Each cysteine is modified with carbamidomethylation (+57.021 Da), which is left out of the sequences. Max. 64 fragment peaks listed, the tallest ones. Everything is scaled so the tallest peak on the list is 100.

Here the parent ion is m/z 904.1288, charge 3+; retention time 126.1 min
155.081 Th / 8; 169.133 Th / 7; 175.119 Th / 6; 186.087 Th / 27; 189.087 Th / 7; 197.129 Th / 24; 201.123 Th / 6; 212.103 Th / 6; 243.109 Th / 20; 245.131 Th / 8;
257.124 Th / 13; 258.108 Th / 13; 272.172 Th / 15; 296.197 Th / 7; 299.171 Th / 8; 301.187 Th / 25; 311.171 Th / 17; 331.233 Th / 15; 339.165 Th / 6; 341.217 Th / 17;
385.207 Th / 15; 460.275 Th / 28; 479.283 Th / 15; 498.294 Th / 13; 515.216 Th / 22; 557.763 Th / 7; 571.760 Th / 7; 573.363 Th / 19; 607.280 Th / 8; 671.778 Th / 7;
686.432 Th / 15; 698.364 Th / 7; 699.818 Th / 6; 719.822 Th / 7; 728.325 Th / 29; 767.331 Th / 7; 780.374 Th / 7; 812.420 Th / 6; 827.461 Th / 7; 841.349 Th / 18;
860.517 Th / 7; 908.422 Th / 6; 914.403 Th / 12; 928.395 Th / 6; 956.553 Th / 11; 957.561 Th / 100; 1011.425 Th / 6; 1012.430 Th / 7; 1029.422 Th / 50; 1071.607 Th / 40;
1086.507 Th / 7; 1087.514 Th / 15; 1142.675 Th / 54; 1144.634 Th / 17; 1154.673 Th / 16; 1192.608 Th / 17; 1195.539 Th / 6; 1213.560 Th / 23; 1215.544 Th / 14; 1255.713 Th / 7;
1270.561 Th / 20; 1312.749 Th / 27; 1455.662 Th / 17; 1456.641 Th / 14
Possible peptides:
- TSPDHGTAFDIAGQGIANPSSLIEALK, probability 99%
Calculated monoisotopic mass: 2709.3610 Da
Precursor error: +1.3 ppm
Intensity explained: 61%
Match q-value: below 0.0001
Source protein: 4-hydroxythreonine-4-phosphate dehydrogenase (pdxA-1, Q5LQN1)
Observed mass: 2709.365 Da
Order not shown by the fragments: T1-S2, P3-A8, I16-A17, A25-K27
Annotated peaks:
GQ internal: 186.087
b2: 189.087
SL internal: 201.123
NP internal: 212.103
GQG internal: 243.109
AGQ internal: 257.124
QGI internal: 299.171
y3: 331.233
PSSL internal: 385.207
y4: 460.275
y9++: 479.283
PSSLI internal: 498.294
b10++: 515.216
b11++: 571.760
y5: 573.363
b12++: 607.280
y6: 686.432
b14++: 699.818
b15-NH3++: 719.822
b15++: 728.325
b8: 767.331
y8: 860.517
b9: 914.403
y9: 957.561
b10-H2O: 1011.425
b10-H2O isotope: 1012.430
b10: 1029.422
y10: 1071.607
b12-H2O: 1195.539
b12: 1213.560
y12: 1255.713
b13: 1270.561
y13: 1312.749
b15: 1455.662

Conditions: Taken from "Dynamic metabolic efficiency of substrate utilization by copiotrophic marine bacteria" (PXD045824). The study covers Alteromonas macleodii and Ruegeria pomeroyi DSS-3. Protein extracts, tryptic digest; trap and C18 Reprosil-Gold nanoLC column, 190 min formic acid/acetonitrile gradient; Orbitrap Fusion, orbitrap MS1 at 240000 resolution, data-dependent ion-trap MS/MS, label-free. The protease used was trypsin. Acquisition instrument: Orbitrap Fusion.